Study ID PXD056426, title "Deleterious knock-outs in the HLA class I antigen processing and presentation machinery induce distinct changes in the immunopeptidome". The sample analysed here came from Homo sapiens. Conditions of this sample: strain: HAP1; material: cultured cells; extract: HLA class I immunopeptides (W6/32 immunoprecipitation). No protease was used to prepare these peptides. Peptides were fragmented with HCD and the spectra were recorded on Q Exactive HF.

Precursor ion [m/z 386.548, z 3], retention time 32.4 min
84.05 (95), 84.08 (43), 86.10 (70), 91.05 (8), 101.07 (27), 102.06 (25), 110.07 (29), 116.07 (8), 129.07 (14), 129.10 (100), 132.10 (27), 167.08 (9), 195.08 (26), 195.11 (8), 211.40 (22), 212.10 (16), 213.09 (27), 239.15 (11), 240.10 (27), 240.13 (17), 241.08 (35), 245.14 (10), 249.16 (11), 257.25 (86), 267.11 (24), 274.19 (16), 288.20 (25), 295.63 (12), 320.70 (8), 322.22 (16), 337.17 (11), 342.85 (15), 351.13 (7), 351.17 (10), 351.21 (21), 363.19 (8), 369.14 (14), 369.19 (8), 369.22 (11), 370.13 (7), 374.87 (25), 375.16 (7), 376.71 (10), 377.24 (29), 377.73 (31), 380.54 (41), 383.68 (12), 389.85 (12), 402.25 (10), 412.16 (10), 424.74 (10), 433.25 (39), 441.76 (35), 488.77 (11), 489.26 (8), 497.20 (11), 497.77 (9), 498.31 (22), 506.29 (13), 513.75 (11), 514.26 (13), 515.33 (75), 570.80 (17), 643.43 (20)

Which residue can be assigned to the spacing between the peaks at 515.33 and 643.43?
gap=128.10; residue=lysine (K); residue mass=128.09

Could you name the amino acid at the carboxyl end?
Leucine or isoleucine (L/I)

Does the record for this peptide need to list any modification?
No, none to report.

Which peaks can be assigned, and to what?
132.10 [y1] | 288.20 [y2] | 515.33 [y4] | 643.43 [y5] | 322.22 [y5(2+)] | 498.31 [y4-NH3] | 377.73 [y6-NH3(2+)] | 441.76 [y7-H2O(2+)] | 506.29 [y8-H2O(2+)] | 240.10 [b2-H2O] | 241.08 [b2-NH3] | 369.14 [b3-H2O] | 370.13 [b3-NH3] | 497.20 [b4-H2O] | 101.07 [a1] | 380.54 [precursor-H2O(3+)] | 514.26 [internal EQKQ] | 84.05 [Imm-E-H2O] | 84.08 [Imm-K-NH3] | 86.10 [Imm-L/I] | 102.06 [Imm-E]

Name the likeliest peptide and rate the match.
QEEQKQVRL (very high)

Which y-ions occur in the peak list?
y1, y2, y4 and y5.

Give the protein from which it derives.
Coiled-coil domain-containing protein 34 (CCDC34, Q96HJ3), residues 129 to 137.

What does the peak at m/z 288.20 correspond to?
Ion y2 is the peak at m/z 288.20: the last 2 residues (RL), charge 1+.